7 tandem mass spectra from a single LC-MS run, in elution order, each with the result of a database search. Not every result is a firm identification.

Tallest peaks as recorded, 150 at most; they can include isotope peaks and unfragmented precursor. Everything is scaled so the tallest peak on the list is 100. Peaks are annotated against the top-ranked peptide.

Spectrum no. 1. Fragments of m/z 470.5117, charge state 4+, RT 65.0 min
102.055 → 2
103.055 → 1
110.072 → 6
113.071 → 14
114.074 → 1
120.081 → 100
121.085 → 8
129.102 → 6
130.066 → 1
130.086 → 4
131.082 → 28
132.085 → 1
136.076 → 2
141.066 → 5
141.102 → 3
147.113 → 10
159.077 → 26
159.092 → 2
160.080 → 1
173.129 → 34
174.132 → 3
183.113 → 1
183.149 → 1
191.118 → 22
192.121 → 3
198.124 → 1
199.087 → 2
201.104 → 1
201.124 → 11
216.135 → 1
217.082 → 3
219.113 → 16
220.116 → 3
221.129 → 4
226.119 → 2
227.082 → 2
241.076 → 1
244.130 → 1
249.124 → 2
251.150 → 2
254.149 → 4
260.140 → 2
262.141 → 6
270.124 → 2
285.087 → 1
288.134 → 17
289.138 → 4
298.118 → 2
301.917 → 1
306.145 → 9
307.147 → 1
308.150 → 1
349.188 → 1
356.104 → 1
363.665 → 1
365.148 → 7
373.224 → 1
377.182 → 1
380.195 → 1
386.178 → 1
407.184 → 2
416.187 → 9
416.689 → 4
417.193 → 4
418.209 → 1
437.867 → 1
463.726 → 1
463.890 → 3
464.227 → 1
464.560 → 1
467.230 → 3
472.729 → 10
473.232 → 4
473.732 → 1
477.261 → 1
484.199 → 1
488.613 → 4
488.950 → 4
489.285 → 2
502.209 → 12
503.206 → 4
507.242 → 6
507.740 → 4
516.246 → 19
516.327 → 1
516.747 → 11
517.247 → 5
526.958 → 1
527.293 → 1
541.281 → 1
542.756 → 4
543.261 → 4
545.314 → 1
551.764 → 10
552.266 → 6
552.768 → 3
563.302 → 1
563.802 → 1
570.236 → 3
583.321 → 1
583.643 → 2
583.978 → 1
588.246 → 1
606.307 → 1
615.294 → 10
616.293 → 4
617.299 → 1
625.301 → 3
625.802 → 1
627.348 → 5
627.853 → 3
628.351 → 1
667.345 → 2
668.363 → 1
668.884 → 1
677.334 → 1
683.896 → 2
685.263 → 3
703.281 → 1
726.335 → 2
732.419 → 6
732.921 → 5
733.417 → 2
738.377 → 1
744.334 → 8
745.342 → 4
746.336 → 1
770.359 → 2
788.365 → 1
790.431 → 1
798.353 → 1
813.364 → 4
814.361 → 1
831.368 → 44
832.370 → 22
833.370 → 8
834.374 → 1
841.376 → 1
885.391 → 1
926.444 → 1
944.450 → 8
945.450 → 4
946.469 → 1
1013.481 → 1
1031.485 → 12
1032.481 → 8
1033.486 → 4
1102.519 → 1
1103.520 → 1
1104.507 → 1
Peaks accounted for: y1 +K at 147.113 | y4 +ACR at 477.261 | y5 +E at 606.307 | y6 +A at 677.334 | y7 +L at 790.431 | y11(2+) at 627.348 | y12(2+) +I at 683.896 | y13(2+) +P at 732.419 | y13(3+) at 488.613 | y14(3+) +D at 526.958 | y1-H2O at 129.102 | y1-NH3 at 130.086 | imm. E at 102.055 | imm. H at 110.072 | imm. W at 159.092 | y13(3+) iso1 at 488.950 | y13(3+) iso2 at 489.285 | y14(3+) iso1 at 527.293 | y11(2+) iso1 at 627.853 | y11(2+) iso2 at 628.351 | y13(2+) iso1 at 732.921 | y13(2+) iso2 at 733.417
Assignment: IWDPIHRVALAEACRK at M+1 - moderate
Precursor neutral mass: 1878.018 Da (M+1 peak)

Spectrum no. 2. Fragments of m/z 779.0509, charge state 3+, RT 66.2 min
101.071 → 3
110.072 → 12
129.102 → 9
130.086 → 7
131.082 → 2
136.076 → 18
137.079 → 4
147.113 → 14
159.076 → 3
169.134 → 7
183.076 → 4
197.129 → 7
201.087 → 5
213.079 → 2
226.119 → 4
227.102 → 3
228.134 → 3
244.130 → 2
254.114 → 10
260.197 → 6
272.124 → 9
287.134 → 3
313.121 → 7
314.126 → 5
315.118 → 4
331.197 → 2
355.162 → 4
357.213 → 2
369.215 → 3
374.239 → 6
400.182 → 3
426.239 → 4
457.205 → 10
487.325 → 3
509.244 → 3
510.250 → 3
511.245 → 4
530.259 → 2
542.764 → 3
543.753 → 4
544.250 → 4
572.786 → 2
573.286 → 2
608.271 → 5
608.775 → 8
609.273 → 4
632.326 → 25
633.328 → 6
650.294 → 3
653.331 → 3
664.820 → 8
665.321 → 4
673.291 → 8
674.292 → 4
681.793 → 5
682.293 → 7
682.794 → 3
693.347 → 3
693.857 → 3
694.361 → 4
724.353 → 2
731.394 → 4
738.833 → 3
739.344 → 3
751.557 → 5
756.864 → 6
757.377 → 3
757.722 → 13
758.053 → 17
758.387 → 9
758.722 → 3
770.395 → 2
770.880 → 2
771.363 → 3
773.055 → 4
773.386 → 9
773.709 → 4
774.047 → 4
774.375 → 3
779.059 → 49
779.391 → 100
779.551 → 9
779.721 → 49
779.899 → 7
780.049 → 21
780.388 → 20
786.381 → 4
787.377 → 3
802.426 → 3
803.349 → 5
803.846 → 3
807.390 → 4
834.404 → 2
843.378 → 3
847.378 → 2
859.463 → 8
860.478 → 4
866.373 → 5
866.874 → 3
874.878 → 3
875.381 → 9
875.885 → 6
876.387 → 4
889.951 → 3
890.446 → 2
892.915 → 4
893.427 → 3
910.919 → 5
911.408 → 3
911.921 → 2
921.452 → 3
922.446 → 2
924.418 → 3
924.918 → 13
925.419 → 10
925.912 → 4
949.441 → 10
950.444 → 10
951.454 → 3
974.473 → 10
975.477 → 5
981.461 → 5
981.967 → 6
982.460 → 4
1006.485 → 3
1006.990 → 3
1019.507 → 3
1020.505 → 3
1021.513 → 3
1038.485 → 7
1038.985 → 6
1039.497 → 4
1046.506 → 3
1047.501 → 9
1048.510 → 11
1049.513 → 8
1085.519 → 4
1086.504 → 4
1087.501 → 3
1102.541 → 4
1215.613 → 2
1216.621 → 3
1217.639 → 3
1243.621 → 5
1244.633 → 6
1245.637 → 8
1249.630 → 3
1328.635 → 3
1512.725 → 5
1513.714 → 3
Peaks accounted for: nothing assigned
Assignment: unassigned
Precursor neutral mass: 2334.131 Da

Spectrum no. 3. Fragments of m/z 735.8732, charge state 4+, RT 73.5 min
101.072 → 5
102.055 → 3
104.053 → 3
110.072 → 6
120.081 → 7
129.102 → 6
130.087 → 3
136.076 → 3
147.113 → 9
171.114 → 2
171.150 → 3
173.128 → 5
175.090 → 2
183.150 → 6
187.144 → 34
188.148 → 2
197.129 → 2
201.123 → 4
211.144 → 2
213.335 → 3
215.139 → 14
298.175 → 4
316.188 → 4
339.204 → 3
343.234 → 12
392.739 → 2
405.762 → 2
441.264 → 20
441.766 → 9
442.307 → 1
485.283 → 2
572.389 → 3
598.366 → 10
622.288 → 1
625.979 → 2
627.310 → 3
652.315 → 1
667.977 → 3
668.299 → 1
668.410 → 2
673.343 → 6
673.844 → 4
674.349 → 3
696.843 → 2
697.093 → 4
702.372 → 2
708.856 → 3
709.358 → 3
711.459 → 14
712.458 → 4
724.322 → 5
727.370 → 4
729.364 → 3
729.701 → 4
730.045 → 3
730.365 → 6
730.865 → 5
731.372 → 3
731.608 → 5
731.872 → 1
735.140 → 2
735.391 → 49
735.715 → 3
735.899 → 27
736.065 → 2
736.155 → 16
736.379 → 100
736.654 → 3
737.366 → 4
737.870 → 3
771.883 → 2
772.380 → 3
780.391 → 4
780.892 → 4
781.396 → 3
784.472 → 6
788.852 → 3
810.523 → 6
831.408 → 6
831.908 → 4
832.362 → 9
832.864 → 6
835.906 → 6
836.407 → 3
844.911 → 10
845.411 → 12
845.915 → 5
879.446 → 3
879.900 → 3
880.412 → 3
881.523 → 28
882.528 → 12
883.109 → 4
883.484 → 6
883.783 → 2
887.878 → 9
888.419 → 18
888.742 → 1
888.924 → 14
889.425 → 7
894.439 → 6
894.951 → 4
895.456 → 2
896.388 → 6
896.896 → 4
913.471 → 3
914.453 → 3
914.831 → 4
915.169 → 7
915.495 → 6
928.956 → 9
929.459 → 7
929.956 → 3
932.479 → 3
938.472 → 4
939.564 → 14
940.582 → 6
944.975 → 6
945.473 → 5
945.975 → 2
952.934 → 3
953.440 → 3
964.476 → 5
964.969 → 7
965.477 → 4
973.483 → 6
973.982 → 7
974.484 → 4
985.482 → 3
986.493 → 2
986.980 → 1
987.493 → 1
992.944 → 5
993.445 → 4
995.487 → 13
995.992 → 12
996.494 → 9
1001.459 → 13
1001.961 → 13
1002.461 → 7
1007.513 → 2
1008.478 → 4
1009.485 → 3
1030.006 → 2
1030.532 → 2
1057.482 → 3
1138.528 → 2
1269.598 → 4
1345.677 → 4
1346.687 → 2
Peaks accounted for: y1 +K at 147.113 | y7 at 914.453 | y8 +A at 985.482 | y13(2+) at 724.322 | y14(2+) +E at 788.852 | y15(2+) +S at 832.362 | y16(2+) +Q at 896.388 | y17(2+) +I at 952.934 | y18(2+) +P at 1001.459 | y18(3+) at 667.977 | y26(4+) at 696.843 | b5 at 485.283 | b6 +I at 598.366 | b7 +I at 711.459 | b8 +V at 810.523 | b8(2+) at 405.762 | b9 +E at 939.564 | y1-H2O at 129.102 | y1-NH3 at 130.087 | y16-NH3(2+) at 887.878 | y18-NH3(2+) at 992.944 | y19-NH3(2+) at 1057.482 | prec-NH3(4+) at 731.608 | PIQ internal at 339.204 | imm. Q at 101.072 | imm. E at 102.055 | imm. H at 110.072 | imm. F at 120.081 | y26(4+) iso1 at 697.093 | b7 iso1 at 712.458 | y15(2+) iso1 at 832.864 | y16(2+) iso1 at 896.896 | y17(2+) iso1 at 953.440 | y8 iso1 at 986.493 | y8 iso2 at 987.493 | y18-NH3(2+) iso1 at 993.445 | y18(2+) iso1 at 1001.961 | y18(2+) iso2 at 1002.461
Assignment: RTVAGIIVEPIQSEGGD[Dehydrated]NHASDDFFRK - moderate
Precursor neutral mass: 2939.464 Da

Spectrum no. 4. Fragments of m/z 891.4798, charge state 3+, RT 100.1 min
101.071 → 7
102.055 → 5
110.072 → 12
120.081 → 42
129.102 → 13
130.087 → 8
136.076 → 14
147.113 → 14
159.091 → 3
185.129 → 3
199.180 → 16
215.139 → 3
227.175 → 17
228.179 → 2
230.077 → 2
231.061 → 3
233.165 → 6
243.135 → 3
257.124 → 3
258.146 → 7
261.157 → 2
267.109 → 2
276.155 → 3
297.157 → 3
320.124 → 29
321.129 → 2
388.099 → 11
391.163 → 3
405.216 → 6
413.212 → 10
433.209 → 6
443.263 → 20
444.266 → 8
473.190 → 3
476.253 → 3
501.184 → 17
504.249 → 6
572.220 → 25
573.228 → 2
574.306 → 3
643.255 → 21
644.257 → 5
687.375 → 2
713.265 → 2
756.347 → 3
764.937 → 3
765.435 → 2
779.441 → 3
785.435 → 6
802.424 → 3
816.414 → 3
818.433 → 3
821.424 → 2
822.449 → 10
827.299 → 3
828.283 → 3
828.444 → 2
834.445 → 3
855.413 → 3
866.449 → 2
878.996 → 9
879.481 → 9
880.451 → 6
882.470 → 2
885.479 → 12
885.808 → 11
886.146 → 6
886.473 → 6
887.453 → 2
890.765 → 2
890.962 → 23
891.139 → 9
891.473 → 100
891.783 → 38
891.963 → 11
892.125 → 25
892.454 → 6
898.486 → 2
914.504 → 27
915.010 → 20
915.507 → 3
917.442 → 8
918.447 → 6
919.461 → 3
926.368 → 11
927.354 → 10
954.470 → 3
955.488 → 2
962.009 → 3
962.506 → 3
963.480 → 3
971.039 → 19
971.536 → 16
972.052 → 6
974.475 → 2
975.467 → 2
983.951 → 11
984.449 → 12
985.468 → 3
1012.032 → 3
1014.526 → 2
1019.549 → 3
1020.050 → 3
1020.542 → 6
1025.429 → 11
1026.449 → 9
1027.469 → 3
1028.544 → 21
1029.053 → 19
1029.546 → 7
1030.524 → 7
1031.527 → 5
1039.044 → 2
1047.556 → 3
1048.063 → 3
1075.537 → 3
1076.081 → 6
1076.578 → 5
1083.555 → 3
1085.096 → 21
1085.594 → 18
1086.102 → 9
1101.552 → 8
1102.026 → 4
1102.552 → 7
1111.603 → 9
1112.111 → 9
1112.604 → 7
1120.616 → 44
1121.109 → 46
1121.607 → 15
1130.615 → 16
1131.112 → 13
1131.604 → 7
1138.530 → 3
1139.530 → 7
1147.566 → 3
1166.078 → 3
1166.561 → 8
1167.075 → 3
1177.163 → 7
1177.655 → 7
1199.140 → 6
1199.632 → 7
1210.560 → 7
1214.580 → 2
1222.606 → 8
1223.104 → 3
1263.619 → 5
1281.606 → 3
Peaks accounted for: y1 +K at 147.113 | y2 +E at 276.155 | y3 +H at 413.212 | y16(2+) at 914.504 | y17(2+) +L at 971.039 | y18(2+) +D at 1028.544 | y19(2+) +L at 1085.096 | y20(2+) +A at 1120.616 | y21(2+) +I at 1177.163 | b3 +GDF at 320.124 | b4 +I at 433.209 | b5 +A at 504.249 | b21(2+) at 1130.615 | b22(2+) +H at 1199.140 | y1-H2O at 129.102 | y1-NH3 at 130.087 | y2-H2O at 258.146 | y18-H2O(2+) at 1019.549 | y19-H2O(2+) at 1076.081 | y20-H2O(2+) at 1111.603 | a4 at 405.216 | a5 at 476.253 | prec-H2O(3+) at 885.479 | prec(3+) at 891.473 | IA internal at 185.129 | IL-CO internal at 199.180 | IL internal at 227.175 | HE internal at 267.109 | imm. Q at 101.071 | imm. E at 102.055 | imm. H at 110.072 | imm. F at 120.081 | IL internal iso1 at 228.179 | b3 iso1 at 321.129 | prec-H2O(3+) iso1 at 885.808 | prec-H2O(3+) iso2 at 886.146 | prec-H2O(3+) iso3 at 886.473 | y16(2+) iso1 at 915.010 | y16(2+) iso2 at 915.507 | y17(2+) iso1 at 971.536 | y18-H2O(2+) iso1 at 1020.050 | y18(2+) iso1 at 1029.053 | y18(2+) iso2 at 1029.546 | y19-H2O(2+) iso1 at 1076.578 | y19(2+) iso1 at 1085.594 | y19(2+) iso2 at 1086.102 | y20-H2O(2+) iso1 at 1112.111 | y20-H2O(2+) iso2 at 1112.604 | y20(2+) iso1 at 1121.109 | y20(2+) iso2 at 1121.607 | b21(2+) iso1 at 1131.112 | y21(2+) iso1 at 1177.655 | b22(2+) iso1 at 1199.632
Assignment: GDFIALDLGGSSFRILRVQVN[Deamidated]HEK - strong
PTMs: deamidation on N21; Elemental formula: C119H190N34O36; Matched intensity: 55%; Protein match: Hexokinase-1 (Hk1, P17710); Species: Mus musculus; Precursor neutral mass: 2671.418 Da

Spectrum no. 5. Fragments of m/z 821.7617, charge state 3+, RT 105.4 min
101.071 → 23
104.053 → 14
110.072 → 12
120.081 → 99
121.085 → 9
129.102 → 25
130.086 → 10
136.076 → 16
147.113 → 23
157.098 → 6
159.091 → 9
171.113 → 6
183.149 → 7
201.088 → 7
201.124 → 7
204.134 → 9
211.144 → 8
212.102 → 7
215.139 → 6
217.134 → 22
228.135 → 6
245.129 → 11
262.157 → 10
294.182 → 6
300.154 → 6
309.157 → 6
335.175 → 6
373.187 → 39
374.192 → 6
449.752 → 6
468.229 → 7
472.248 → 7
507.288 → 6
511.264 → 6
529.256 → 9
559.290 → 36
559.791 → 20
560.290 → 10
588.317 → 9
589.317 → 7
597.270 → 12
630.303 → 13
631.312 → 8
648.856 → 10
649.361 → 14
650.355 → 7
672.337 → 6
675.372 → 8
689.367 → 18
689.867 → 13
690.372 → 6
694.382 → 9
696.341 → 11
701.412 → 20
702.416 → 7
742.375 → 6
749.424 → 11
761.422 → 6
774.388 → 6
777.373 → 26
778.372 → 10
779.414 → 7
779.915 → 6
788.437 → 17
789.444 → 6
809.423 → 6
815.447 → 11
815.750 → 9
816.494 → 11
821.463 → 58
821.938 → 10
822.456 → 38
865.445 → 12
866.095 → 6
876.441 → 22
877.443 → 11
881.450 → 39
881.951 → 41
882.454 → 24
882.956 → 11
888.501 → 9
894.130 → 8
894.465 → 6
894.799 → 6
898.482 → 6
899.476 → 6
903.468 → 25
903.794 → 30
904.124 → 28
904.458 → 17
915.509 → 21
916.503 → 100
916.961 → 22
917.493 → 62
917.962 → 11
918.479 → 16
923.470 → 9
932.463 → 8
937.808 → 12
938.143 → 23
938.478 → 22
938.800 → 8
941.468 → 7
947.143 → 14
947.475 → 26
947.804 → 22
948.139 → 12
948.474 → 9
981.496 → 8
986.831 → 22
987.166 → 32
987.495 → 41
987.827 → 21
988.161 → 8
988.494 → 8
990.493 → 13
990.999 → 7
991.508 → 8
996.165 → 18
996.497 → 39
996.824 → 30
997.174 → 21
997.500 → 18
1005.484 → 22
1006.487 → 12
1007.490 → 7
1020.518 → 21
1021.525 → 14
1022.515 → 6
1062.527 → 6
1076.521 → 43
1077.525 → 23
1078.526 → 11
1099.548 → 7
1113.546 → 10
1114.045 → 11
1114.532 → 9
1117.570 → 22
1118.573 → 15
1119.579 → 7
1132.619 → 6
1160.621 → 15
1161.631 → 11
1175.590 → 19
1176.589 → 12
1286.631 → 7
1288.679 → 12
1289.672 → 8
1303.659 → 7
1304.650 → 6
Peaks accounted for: y1 +K at 147.113 | y2 +G at 204.134 | y3 +M at 335.175 | y5 +GH at 529.256 | y6 +T at 630.303 | y7 +F at 777.373 | y8 +V at 876.441 | y9 +E at 1005.484 | y10 +A at 1076.521 | y11 +V at 1175.590 | y12 +Q at 1303.659 | y14(2+) +PF at 774.388 | b1 +[Carbamyl]-I at 157.098 | b5 at 701.412 | b6 +S at 788.437 | b7 +Q at 916.503 | b9 +PF at 1160.621 | b10 +Q at 1288.679 | b11(2+) +V at 694.382 | b15(2+) at 917.493 | y1-NH3 at 130.086 | y12-NH3 at 1286.631 | b7-H2O at 898.482 | b7-NH3 at 899.476 | b7-H2O(2+) at 449.752 | a1 at 129.102 | a7 at 888.501 | prec-H2O(3+) at 815.750 | VA internal at 171.113 | AE internal at 201.088 | LS internal at 201.124 | PF-CO internal at 217.134 | QV internal at 228.135 | PF internal at 245.129 | VAE internal at 300.154 | QPF internal at 373.187 | PFQVAE internal at 672.337 | imm. Q at 101.071 | imm. M at 104.053 | imm. H at 110.072 | imm. F at 120.081 | imm. F iso1 at 121.085 | QPF internal iso1 at 374.192 | b5 iso1 at 702.416 | y7 iso1 at 778.372 | b6 iso1 at 789.444 | y8 iso1 at 877.443 | y9 iso1 at 1006.487 | y9 iso2 at 1007.490 | y10 iso1 at 1077.525 | y10 iso2 at 1078.526 | b9 iso1 at 1161.631 | y11 iso1 at 1176.589 | b10 iso1 at 1289.672
Assignment: [Carbamyl]-IQRFLSQPFQVAEVFTGHMGK - moderate
Precursor neutral mass: 2462.263 Da

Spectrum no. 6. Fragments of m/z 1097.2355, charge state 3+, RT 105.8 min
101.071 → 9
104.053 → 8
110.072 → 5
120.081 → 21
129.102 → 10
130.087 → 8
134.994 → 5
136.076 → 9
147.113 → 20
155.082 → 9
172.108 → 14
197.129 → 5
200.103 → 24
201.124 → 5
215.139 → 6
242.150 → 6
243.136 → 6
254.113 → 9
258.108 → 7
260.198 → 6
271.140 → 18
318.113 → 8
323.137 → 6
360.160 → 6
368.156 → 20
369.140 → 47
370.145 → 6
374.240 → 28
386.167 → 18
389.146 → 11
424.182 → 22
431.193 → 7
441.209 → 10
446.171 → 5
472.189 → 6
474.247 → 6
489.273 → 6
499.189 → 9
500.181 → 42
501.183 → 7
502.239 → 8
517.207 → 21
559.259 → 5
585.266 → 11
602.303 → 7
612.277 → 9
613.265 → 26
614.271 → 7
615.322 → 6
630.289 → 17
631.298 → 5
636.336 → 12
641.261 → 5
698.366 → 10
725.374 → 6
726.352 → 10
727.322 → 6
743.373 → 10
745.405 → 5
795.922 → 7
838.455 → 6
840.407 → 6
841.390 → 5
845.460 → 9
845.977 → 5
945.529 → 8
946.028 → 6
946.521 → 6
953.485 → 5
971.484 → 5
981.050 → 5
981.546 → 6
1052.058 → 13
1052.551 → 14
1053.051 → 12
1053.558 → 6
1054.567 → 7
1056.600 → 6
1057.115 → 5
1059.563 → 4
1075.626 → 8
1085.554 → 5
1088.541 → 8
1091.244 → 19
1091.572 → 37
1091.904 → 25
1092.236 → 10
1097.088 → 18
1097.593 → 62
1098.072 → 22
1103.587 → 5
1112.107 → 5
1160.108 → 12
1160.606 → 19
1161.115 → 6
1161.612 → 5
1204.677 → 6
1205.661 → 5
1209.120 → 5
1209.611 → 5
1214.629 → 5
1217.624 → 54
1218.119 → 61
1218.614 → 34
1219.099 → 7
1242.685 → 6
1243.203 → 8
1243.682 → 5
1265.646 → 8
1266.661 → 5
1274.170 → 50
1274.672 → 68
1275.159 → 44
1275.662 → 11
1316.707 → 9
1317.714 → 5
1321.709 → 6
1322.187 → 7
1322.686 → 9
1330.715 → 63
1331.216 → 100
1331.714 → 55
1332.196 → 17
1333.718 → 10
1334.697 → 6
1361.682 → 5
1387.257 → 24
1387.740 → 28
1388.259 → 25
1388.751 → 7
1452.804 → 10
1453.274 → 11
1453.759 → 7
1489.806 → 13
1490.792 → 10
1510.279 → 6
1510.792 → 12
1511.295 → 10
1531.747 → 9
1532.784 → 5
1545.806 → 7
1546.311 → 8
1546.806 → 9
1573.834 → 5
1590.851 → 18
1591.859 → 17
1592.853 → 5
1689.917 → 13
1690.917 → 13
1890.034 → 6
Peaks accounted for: y1 +K at 147.113 | y2 +L at 260.198 | y3 +N at 374.240 | y4 +D at 489.273 | y5 +F at 636.336 | y9 at 1075.626 | y10 +E at 1204.677 | y11 +E at 1333.718 | y13 +GV at 1489.806 | y13(2+) at 745.405 | y14 +T at 1590.851 | y14(2+) at 795.922 | y15 +V at 1689.917 | y15(2+) at 845.460 | y17 +SI at 1890.034 | y17(2+) at 945.529 | y18(2+) +A at 981.050 | y19(2+) +F at 1054.567 | y21(2+) +D[Dehydrated]N at 1160.108 | y22(2+) +D at 1217.624 | y23(2+) +L at 1274.170 | y24(2+) +L at 1330.715 | y25(2+) +I at 1387.257 | y27(2+) +DM at 1510.279 | y28(2+) +A at 1545.806 | b2 +QA at 200.103 | b3 +A at 271.140 | b4 +D at 386.167 | b5 +M at 517.207 | b6 +I at 630.289 | b7 +L at 743.373 | b9 +LD at 971.484 | y1-H2O at 129.102 | y1-NH3 at 130.087 | y11-NH3 at 1316.707 | y14-NH3 at 1573.834 | y23-NH3(2+) at 1265.646 | y24-H2O(2+) at 1321.709 | y24-NH3(2+) at 1322.187 | b3-NH3 at 254.113 | b4-H2O at 368.156 | b4-NH3 at 369.140 | b5-H2O at 499.189 | b5-NH3 at 500.181 | b6-H2O at 612.277 | b6-NH3 at 613.265 | b7-H2O at 725.374 | b7-NH3 at 726.352 | b8-H2O at 838.455 | b9-H2O at 953.485 | a1 at 101.071 | a2 at 172.108 | prec-H2O(3+) at 1091.244 | SI internal at 201.124 | AAD internal at 258.108 | ADM internal at 318.113 | DMI internal at 360.160 | ADMI internal at 431.193 | imm. M at 104.053 | imm. F at 120.081 | b4-NH3 iso1 at 370.145 | b5-NH3 iso1 at 501.183 | b6-NH3 iso1 at 614.271 | b6 iso1 at 631.298 | y17(2+) iso1 at 946.028 | y18(2+) iso1 at 981.546 | prec-H2O(3+) iso1 at 1091.572 | prec-H2O(3+) iso2 at 1091.904 | prec-H2O(3+) iso3 at 1092.236 | y21(2+) iso1 at 1160.606 | y21(2+) iso2 at 1161.115 | y21(2+) iso3 at 1161.612 | y22(2+) iso1 at 1218.119 | y22(2+) iso2 at 1218.614 | y23(2+) iso1 at 1274.672 | y11-NH3 iso1 at 1317.714 | y24-NH3(2+) iso1 at 1322.686 | y24(2+) iso1 at 1331.216 | y24(2+) iso2 at 1331.714 | y27(2+) iso1 at 1510.792 | y27(2+) iso2 at 1511.295 | y28(2+) iso1 at 1546.311 | y28(2+) iso2 at 1546.806 | y14 iso1 at 1591.859 | y14 iso2 at 1592.853 | y15 iso1 at 1690.917
Assignment: QAADMILLDD[Dehydrated]NFASIVTGVEEGRLIFDNLK - strong
PTMs: dehydration on D10; Elemental formula: C146H233N37O47S; Matched intensity: 69%; Precursor neutral mass: 3288.685 Da

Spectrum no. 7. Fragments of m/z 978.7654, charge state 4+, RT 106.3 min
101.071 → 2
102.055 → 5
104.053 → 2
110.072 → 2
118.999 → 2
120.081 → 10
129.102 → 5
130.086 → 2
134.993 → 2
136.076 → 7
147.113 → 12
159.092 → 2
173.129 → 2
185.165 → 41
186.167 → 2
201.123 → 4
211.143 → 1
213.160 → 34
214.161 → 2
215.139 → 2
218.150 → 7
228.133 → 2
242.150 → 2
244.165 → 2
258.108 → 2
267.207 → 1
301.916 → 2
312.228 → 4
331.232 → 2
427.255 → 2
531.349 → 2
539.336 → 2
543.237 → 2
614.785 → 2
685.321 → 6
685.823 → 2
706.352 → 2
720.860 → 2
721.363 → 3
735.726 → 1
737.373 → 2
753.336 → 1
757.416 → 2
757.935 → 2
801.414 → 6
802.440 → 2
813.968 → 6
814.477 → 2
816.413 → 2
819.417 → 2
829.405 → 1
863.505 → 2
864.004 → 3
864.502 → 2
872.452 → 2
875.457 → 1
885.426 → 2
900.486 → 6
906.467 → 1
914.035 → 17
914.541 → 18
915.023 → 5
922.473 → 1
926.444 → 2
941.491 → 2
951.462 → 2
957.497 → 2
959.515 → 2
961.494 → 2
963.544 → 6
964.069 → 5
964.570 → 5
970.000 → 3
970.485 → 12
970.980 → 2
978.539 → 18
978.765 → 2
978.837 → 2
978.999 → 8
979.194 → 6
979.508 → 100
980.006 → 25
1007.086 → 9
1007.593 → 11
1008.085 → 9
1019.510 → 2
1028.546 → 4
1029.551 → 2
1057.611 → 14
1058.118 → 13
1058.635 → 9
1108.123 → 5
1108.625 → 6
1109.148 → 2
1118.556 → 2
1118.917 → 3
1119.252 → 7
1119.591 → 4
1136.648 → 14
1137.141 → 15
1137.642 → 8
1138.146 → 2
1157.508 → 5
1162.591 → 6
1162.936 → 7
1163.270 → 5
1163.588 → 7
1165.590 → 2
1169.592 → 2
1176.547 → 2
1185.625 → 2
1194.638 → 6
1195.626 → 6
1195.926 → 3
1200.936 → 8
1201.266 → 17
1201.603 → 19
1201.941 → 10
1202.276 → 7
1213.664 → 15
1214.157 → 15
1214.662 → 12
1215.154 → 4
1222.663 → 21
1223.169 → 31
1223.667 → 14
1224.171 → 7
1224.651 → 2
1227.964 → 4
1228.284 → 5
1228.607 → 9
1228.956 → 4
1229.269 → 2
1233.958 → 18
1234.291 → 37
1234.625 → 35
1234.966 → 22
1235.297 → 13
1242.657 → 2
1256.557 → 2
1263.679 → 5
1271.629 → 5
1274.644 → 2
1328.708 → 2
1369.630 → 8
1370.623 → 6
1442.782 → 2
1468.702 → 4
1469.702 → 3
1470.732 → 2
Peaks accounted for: y1 +K at 147.113 | y2 +A at 218.150 | y3 +I at 331.232 | y5 +SL at 531.349 | y14(2+) at 757.416 | y15(2+) +L at 813.968 | y16(2+) +V at 863.505 | y17(2+) +T at 914.035 | y19(2+) +SV at 1007.086 | y20(2+) +T at 1057.611 | y21(2+) +T at 1108.123 | y22(2+) +G at 1136.648 | y24(2+) +GD at 1222.663 | y32(3+) at 1118.917 | y33(3+) +M at 1162.591 | y34(3+) +D at 1200.936 | y35(3+) +V at 1233.958 | y36(3+) +L at 1271.629 | b2 +VL at 213.160 | b3 +V at 312.228 | b4 +D at 427.255 | b7 +MSR at 801.414 | b8 +V at 900.486 | b9 +Q at 1028.546 | b12 +D[Dehydrated]DE at 1369.630 | b12(2+) at 685.321 | b13 +V at 1468.702 | y1-H2O at 129.102 | y1-NH3 at 130.086 | y2-NH3 at 201.123 | y23-NH3(2+) at 1185.625 | y24-H2O(2+) at 1213.664 | y25-NH3(2+) at 1263.679 | a2 at 185.165 | prec(4+) at 978.765 | VQ internal at 228.133 | imm. Q at 101.071 | imm. E at 102.055 | imm. M at 104.053 | a2 iso1 at 186.167 | b2 iso1 at 214.161 | b12(2+) iso1 at 685.823 | y16(2+) iso1 at 864.004 | y16(2+) iso2 at 864.502 | y17(2+) iso1 at 914.541 | y19(2+) iso1 at 1007.593 | b9 iso1 at 1029.551 | y20(2+) iso1 at 1058.118 | y21(2+) iso1 at 1108.625 | y32(3+) iso1 at 1119.252 | y32(3+) iso2 at 1119.591 | y22(2+) iso1 at 1137.141 | y22(2+) iso2 at 1137.642 | y22(2+) iso3 at 1138.146 | y34(3+) iso1 at 1201.266 | y34(3+) iso2 at 1201.603 | y34(3+) iso3 at 1201.941 | y24-H2O(2+) iso1 at 1214.157 | y24-H2O(2+) iso2 at 1214.662 | y24-H2O(2+) iso3 at 1215.154 | y24(2+) iso1 at 1223.169 | y24(2+) iso2 at 1223.667 | y24(2+) iso3 at 1224.171 | y35(3+) iso1 at 1234.291 | y35(3+) iso2 at 1234.625 | y35(3+) iso3 at 1234.966 | b12 iso1 at 1370.623 | b13 iso1 at 1469.702
Assignment: VLVDMSRVQD[Dehydrated]DEVGDGTTSVTVLAAELLREAESLIAK - weak; VLVDMSRVQDD[Dehydrated]EVGDGTTSVTVLAAELLREAESLIAK - weak; VLVDMSRVQDDE[Dehydrated]VGDGTTSVTVLAAELLREAESLIAK - very weak
Protein match: T-complex protein 1 subunit beta (Cct2, P80314); Species: Mus musculus; Precursor neutral mass: 3911.032 Da

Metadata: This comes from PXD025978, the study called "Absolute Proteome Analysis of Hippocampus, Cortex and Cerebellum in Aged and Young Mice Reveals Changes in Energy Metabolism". The sample material stems from Mus musculus. Sample conditions: strain: C57BL/10J; extract: SDS lysate, MED FASP LysC and trypsin digest. Protease used: trypsin. Tandem mass spectra were obtained on Q Exactive HF by means of HCD fragmentation.